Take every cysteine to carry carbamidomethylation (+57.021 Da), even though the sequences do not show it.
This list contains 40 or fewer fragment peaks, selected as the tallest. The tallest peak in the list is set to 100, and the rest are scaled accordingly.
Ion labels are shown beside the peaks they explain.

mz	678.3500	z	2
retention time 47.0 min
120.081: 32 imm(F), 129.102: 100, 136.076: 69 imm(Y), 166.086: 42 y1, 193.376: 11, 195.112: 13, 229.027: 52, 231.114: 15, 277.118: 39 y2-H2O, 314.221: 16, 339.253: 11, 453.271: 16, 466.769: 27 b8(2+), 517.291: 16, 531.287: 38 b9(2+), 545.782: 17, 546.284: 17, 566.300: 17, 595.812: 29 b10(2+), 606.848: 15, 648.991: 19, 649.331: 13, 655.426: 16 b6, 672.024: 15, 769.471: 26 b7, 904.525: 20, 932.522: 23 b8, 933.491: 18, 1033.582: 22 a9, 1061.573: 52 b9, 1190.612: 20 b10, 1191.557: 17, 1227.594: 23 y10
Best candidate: KSARVINYEEF (0.99)
Precursor error: -2.0 ppm | Bonds covered: 6 of 10 | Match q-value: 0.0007 | Taxon: Homo sapiens | Neutral mass: 1354.685 Da

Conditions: The material is from Homo sapiens. Experimental condition: material: frontal cortex; clinical group: Alzheimer's disease. Protein digestion was performed with Lys-N. Recorded with HCD fragmentation (instrument: Orbitrap Eclipse).